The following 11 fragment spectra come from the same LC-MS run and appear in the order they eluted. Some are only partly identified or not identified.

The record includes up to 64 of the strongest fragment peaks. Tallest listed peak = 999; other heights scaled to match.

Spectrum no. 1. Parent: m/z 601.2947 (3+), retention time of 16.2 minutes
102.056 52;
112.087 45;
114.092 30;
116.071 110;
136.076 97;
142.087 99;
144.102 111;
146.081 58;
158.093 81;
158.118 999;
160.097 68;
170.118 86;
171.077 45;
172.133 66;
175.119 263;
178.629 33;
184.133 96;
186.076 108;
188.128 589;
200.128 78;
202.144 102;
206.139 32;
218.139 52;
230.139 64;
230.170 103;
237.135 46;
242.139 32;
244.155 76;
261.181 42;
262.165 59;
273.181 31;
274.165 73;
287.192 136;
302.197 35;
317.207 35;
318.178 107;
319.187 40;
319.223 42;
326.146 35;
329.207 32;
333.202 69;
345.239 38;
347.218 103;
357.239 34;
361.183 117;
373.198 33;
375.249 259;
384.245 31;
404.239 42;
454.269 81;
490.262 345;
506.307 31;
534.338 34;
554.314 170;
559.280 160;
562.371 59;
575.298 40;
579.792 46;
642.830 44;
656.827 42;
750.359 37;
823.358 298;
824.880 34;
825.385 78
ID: [+229.1629]-GPP[+15.9949]GPRGDP[+15.9949]GYEGER
Reliability: moderate, 70%
Lower-ranked matches: none found
Annotation: b8 2+ at 490.262, y7 at 823.358, y1 at 175.119, b4 at 554.314, b1 at 287.192, y3 at 361.183, intact tag at 230.170, imm(Y) at 136.076, y1-NH3 at 158.093, imm(E) at 102.056, imm(R-NH3) at 112.087, b6 2+ at 404.239, b11 2+ at 656.827, b10 2+ at 575.298, b2 at 384.245

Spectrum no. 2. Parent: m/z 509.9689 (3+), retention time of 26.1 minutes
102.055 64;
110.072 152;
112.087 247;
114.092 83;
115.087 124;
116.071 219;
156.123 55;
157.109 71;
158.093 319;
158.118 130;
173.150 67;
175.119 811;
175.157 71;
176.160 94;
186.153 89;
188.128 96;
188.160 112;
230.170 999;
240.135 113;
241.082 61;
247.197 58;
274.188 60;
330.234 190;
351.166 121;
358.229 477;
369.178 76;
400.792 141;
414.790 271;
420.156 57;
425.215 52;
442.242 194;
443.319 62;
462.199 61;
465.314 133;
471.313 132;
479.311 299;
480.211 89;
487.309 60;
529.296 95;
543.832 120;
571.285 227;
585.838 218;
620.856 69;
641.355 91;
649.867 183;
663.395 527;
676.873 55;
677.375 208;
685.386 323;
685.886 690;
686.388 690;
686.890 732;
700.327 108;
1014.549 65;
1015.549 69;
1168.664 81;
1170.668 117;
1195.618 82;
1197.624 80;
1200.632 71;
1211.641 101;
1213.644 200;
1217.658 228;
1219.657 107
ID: [+229.1629]-QLK[+229.1629]EED[-18.0106]GLR
Reliability: strong, 85%
Lower-ranked matches: none found
Bonds covered: 7 of 8
Annotation: intact tag at 230.170, y1 at 175.119, b1 at 358.229, y1-NH3 at 158.093, b4 2+ at 479.311, b3 2+ at 414.790, imm(R-NH3) at 112.087, y5 at 571.285, y8 2+ at 585.838, y4 at 442.242, a1 at 330.234, b2 at 471.313, b5 2+ at 543.832, y8 at 1170.668, y6 at 700.327, y7 2+ at 529.296, y1-H2O at 157.109, b7 2+ at 620.856, imm(E) at 102.055, a2 at 443.319, y4-NH3 at 425.215

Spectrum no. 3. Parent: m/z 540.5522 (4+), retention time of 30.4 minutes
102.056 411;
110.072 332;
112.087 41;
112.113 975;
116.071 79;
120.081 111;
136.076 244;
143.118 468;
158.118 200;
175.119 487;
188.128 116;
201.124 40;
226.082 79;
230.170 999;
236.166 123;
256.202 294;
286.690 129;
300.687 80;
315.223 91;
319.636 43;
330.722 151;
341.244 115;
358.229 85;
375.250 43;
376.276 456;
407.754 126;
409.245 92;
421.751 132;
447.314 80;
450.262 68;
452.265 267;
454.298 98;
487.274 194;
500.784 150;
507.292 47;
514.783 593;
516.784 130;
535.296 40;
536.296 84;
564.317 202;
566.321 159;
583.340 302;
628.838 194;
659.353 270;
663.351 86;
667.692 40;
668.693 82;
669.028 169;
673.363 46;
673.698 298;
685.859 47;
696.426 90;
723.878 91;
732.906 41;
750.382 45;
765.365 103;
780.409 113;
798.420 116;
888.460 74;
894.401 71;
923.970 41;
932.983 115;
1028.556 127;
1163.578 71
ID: [+229.1629]-RE[+14.0157]LE[+14.0157]NEVENEQK[+229.1629]R
Reliability: weak, 60%
Lower-ranked matches: [+229.1629]-R[+14.0157]E[+14.0157]LENEVENEQK[+229.1629]R - very weak, 10%; [+229.1629]-R[+14.0157]ELE[+14.0157]NEVENEQK[+229.1629]R - very weak, 10%
Annotation (best match): intact tag at 230.170, b6 2+ at 514.783, y1 at 175.119, imm(E) at 102.056, y5 2+ at 452.265, b7 2+ at 564.317, b8 2+ at 628.838, y7 2+ at 566.321, y3 2+ at 330.722, y6 2+ at 516.784, b6 at 1028.556, precursor-NH3 4+ at 536.296, b5 2+ at 450.262, b9 2+ at 685.859, b10 2+ at 750.382, imm(R-NH3) at 112.087

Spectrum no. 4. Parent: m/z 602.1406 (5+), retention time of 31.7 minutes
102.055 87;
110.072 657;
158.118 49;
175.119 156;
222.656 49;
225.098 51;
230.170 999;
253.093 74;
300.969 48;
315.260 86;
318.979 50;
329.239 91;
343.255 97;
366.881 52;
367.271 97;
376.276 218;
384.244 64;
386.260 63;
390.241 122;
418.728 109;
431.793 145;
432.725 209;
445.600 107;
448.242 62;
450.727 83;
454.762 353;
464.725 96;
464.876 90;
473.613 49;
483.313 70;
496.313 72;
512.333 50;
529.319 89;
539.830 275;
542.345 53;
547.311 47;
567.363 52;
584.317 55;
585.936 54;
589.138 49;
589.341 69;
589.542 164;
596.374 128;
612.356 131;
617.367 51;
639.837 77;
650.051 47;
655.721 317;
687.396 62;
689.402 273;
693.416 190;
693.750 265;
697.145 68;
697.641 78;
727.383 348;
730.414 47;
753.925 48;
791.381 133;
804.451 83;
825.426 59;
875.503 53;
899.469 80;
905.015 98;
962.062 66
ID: [+229.1629]-M[+15.9949]AVEDHLK[+229.1629]TEGELSEEK[+229.1629]K[+229.1629] isolated at M+1
Reliability: very strong, 99%
Lower-ranked matches: none found
Bonds covered: 14 of 17
Annotation: intact tag at 230.170, imm(H) at 110.072, b5-CH4SO at 727.383, y11 3+ at 655.721, y5 2+ at 539.830, y8 2+ at 689.402, y12 3+ isotope at 693.750, y1 at 376.276, y12 3+ at 693.416, precursor-CH4SO 5+ 2nd isotope at 589.542, y3 2+ at 431.793, b5 at 791.381, b4-CH4SO at 612.356, y6 2+ at 596.374, y2 2+ at 367.271, b6 2+ at 464.725, imm(E) at 102.055, y10 2+ at 804.451, y4 2+ at 496.313, b3-CH4SO at 483.313, precursor-CH4SO 5+ isotope at 589.341, b2-CH4SO at 384.244, b2 at 448.242, precursor-CH4SO 5+ at 589.138, y9 2+ at 753.925, b3 at 547.311

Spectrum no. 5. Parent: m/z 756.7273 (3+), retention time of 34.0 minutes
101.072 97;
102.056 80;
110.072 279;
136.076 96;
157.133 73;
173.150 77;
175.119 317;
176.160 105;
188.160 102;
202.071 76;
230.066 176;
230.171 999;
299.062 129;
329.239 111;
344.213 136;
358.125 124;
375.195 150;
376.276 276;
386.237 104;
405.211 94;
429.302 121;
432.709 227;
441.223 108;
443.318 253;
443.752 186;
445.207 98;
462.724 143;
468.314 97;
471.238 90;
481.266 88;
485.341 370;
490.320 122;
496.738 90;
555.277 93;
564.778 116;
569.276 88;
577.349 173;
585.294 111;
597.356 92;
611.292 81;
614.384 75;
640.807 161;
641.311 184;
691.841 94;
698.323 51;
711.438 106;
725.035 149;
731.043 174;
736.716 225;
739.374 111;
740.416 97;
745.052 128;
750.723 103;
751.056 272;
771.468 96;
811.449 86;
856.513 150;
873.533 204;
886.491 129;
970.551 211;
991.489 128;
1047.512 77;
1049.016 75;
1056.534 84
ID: [+229.1629]-VRELENEVENEQK[+229.1629]R with a calcium ion in place of two protons (+37.947 Da); the site is not settled
Reliability: strong, 90%
Lower-ranked matches: none found
Annotation: intact tag at 230.171, b2 at 485.341, y1 at 175.119, precursor-NH3 3+ at 751.056, b6 at 970.551, y5-NH3 2+ at 443.752, y8-H2O 2+ isotope at 641.311, y8-H2O 2+ at 640.807, b5 at 856.513, y5-NH3 at 886.491, y7 2+ at 585.294, b1 at 329.239, y4-H2O 2+ at 386.237, precursor-H2O 3+ at 750.723, imm(Q) at 101.072, b2-NH3 at 468.314, y4-H2O at 771.468, b3-NH3 at 597.356, imm(E) at 102.056, b3 at 614.384, y9-NH3 2+ at 698.323

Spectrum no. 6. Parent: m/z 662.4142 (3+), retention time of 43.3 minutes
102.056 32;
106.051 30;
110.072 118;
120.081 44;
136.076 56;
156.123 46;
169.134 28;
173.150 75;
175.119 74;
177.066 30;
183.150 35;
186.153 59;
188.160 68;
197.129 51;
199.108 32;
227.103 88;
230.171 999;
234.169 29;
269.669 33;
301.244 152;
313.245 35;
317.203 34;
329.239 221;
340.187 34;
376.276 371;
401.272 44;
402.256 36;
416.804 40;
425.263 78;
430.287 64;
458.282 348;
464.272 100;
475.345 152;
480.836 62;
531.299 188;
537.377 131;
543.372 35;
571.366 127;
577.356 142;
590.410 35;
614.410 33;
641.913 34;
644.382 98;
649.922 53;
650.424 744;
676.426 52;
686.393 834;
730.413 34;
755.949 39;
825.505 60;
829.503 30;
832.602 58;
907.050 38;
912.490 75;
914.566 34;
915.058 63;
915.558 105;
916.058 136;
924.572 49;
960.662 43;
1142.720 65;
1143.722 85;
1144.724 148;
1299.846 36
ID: [+229.1629]-ATDK[+229.1629]GK[+229.1629]LAVK[+229.1629] and a calcium ion in place of two protons (+37.947 Da), position not fixed by the fragments
Reliability: weak, 40%
Lower-ranked matches: none found
Annotation: intact tag at 230.171, y1 at 376.276, y2 at 475.345, y6 2+ at 537.377, b4 at 912.490, b8 2+ at 755.949, b2 at 402.256

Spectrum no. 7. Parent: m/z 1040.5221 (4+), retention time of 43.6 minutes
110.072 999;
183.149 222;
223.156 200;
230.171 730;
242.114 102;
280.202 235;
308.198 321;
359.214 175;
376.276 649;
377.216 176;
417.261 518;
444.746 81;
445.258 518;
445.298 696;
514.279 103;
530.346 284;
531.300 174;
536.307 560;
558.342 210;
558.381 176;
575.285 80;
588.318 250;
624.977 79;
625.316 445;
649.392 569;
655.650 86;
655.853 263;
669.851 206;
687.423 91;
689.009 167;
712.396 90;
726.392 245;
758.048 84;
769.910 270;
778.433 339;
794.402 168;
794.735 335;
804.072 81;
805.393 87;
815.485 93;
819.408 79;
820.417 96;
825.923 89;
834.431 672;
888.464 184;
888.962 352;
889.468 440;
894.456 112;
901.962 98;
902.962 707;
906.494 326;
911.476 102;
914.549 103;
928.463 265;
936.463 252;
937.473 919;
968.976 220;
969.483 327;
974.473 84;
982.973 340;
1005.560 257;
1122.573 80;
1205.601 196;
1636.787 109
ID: unidentified

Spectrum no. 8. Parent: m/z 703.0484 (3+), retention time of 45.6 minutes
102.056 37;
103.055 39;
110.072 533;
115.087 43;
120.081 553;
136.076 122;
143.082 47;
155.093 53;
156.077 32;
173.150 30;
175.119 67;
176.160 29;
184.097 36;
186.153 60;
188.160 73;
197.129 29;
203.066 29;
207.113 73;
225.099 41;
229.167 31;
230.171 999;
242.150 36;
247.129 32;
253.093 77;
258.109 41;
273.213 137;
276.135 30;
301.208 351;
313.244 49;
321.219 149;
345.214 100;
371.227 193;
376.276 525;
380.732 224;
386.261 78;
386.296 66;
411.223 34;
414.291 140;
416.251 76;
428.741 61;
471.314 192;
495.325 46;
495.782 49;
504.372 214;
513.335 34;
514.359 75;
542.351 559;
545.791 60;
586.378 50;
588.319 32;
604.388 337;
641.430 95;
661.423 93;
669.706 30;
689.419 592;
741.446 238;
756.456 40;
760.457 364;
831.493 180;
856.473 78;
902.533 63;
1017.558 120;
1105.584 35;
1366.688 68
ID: [+229.1629]-AIGAFAAADSFDHK[+100.0160]K[+229.1629]
Reliability: strong, 90%
Lower-ranked matches: none found
Bonds covered: 13 of 14
Annotation: intact tag at 230.171, b5 at 689.419, b4 at 542.351, imm(F) at 120.081, imm(H) at 110.072, y1 at 376.276, b6 at 760.457, b1 at 301.208, y2 at 604.388, y3 at 741.446, y3 2+ at 371.227, b3 at 471.314, b7 at 831.493, b2 at 414.291, a1 at 273.213, b9 at 1017.558, a5 at 661.423, y4 at 856.473, internal DH at 253.093, a4 at 514.359, b12 at 1366.688, a2 at 386.296, b8 at 902.533, y4 2+ at 428.741, y6 2+ at 545.791, y2-H2O at 586.378, internal AA at 143.082, internal AA-CO at 115.087, internal AAD at 258.109, internal DH-CO at 225.099, internal IGA at 242.150, internal GAF at 276.135, internal DS at 203.066

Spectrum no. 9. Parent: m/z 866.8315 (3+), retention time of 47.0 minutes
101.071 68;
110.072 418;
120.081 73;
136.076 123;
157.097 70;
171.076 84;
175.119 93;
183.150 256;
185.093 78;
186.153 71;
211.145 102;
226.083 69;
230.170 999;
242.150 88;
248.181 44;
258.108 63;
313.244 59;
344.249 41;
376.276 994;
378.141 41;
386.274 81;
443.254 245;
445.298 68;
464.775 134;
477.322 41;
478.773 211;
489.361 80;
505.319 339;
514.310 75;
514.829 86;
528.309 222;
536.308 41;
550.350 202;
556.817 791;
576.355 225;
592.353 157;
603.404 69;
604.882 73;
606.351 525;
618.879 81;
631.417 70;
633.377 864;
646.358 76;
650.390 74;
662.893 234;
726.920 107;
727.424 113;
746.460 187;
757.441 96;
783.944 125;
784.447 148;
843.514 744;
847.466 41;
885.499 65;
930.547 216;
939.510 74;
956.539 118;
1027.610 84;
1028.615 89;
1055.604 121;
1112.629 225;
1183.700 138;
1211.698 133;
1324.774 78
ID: [+229.1629]-RLEEQAVGVIQNTSPLGAEK[+229.1629] isolated at M+1
Reliability: very strong, 99%
Lower-ranked matches: none found
Bonds covered: 17 of 19
Annotation: intact tag at 230.170, y1 at 376.276, y4 at 633.377, b8 2+ at 556.817, y6 at 843.514, b9 2+ at 606.351, y2 at 505.319, internal PL-CO at 183.150, b5 2+ at 443.254, b10 2+ at 662.893, y3 at 576.355, b8 at 1112.629, b7 2+ at 528.309, y7 at 930.547, b6 2+ at 478.773, y5 at 746.460, b12 2+ isotope at 784.447, a9 at 1183.700, b9 at 1211.698, b12 2+ at 783.944, b7 at 1055.604, b6 at 956.539, b11 2+ isotope at 727.424, b11 2+ at 726.920, internal PL at 211.145, b4 at 757.441, a7 isotope at 1028.615, internal IQ at 242.150, a7 at 1027.610, b1 at 386.274, b10 at 1324.774, internal SP at 185.093, b6-NH3 at 939.510, internal VG at 157.097, imm(Q) at 101.071, b5 at 885.499, internal EQ at 258.108

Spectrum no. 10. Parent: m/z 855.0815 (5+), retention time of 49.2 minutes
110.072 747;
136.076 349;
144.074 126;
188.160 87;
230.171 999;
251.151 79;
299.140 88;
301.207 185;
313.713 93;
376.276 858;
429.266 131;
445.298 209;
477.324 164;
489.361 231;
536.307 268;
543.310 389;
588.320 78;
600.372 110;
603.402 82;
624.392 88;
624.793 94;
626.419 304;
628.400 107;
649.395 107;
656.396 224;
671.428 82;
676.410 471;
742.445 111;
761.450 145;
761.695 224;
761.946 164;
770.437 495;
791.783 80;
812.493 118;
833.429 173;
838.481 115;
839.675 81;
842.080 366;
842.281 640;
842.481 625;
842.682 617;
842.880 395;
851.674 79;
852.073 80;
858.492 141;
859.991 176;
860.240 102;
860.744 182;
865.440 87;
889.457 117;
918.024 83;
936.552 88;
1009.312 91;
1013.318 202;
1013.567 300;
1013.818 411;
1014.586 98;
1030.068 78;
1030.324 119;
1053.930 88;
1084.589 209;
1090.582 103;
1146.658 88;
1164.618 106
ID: [+229.1629]-AQNLNPM[+15.9949]VDVK[+229.1629]VDTEDVEK[+229.1629]K[+229.1629]PESFFTK[+229.1629] isolated at M+1
Reliability: moderate, 80%
Lower-ranked matches: [+229.1629]-AQNLNP[+15.9949]MVDVK[+229.1629]VDTEDVEK[+229.1629]K[+229.1629]PESFFTK[+229.1629] isolated at M+1 - very weak, 5%
Annotation (best match): intact tag at 230.171, y1 at 376.276, precursor-CH4SO 5+ isotope at 842.281, precursor-CH4SO 5+ 2nd isotope at 842.481, precursor-CH4SO 5+ 3rd isotope at 842.682, b5 at 770.437, y11 3+ at 676.410, b3 at 543.310, precursor-CH4SO 5+ at 842.080, b4 at 656.396, y7 at 1084.589, b1 at 301.207, y2 at 477.324, y5 at 858.492, b2 at 429.266, a5 at 742.445, y9 3+ at 600.372, a4 at 628.400, b9-CH4SO at 1164.618, y3 at 624.392, internal VDVK[+229.1629] at 671.428

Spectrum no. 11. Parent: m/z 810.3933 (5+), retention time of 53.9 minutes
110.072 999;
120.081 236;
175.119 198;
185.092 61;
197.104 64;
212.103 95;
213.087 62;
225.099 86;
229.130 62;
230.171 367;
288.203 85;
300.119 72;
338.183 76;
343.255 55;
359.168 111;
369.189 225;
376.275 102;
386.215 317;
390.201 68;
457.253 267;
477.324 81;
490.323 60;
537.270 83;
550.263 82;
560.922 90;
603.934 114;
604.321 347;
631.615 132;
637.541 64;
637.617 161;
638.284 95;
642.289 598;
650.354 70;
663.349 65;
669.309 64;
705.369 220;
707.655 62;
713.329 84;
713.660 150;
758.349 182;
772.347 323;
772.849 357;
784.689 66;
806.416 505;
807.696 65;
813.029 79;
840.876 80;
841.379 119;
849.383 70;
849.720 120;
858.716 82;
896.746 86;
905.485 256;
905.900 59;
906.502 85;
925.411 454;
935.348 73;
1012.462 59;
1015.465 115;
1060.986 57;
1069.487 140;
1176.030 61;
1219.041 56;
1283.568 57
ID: [+229.1629]-C[+57.0215]FIC[+57.0215]DSRDPYHETLNPDSHLIENVVTTFAPNR isolated at M+1
Reliability: strong, 95%
Lower-ranked matches: none found
Bonds covered: 19 of 31
Annotation: imm(H) at 110.072, b8 2+ at 642.289, y7 at 806.416, b5 at 925.411, intact tag at 230.171, b10 2+ isotope at 772.849, y5 at 604.321, b10 2+ at 772.347, y3 at 386.215, y4 at 457.253, y8 at 905.485, imm(F) at 120.081, y3-NH3 at 369.189, y6 at 705.369, y1 at 175.119, b13 3+ at 637.617, b15 3+ isotope at 713.660, b15 2+ at 1069.487, b11 2+ isotope at 841.379, b12 3+ at 603.934, internal DSR at 359.168, internal NP at 212.103, b11 3+ at 560.922, internal SH at 225.099, b15 3+ at 713.329, b2 at 537.270, b19 3+ at 858.716, internal PDSHL at 550.263, b11 2+ at 840.876, b18 3+ at 813.029, internal SHL at 338.183, internal PDS at 300.119, b3 at 650.354, b1 at 390.201, internal PDSHLI at 663.349, internal SH-CO at 197.104, internal DP at 213.087, y4 2+ at 229.130, internal DP-CO at 185.092, b8 at 1283.568, b18 2+ at 1219.041

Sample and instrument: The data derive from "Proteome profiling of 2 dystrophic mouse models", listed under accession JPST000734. Material from Mus musculus was analysed. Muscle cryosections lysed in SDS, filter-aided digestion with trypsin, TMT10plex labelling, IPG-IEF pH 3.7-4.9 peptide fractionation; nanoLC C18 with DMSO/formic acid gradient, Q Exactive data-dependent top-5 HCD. Sample details: strain: C57BL/6 background; material: tibialis anterior muscle; health: mixed: healthy and Duchenne muscular dystrophy models; time: 16 weeks of age; multiplexed genotypes: wild type, mdx, mdx52 (3 mice each); fraction: IEF fraction 65. Digestion was done with trypsin. Instrument used: Q Exactive. Fragmentation used: HCD.